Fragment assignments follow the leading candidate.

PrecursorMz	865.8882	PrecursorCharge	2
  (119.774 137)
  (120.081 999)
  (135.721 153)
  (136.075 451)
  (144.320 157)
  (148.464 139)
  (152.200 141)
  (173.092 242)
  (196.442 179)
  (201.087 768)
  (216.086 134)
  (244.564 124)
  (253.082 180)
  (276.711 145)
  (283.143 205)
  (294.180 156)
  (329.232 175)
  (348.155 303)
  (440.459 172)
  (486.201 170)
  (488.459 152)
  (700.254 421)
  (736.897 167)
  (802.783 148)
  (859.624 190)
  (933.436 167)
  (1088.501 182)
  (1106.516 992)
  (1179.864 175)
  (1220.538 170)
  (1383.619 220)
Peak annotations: 294.18: y2 +FK | 1106.52: y9 | 1383.62: y11 +YN | 201.09: b2 +AE | 348.16: b3 +F | 1088.50: y9-H2O | 173.09: a2 | 700.25: internal-PDDWAD | 120.08: imm F | 136.08: imm Y
Peptide call: AEFYNPDDWADIFK
Confidence: fairly high
Cleavages seen: 4 of 13
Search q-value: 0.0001
Protein match: Alpha-L-fucosidase (FUCA1, A0A671U1Y4)
Position in protein: 104-117
Organism: Sparus aurata
Measured neutral mass: 1729.762 Da
Stretches of unproven order: A1-E2, Y4-N5, P6-I12, F13-K14

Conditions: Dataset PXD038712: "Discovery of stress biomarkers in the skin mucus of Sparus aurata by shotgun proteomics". Source organism: Sparus aurata. Sample details: material: skin mucus; treatment: hypoxia. The digestion used trypsin. Instrument for these spectra: Q Exactive.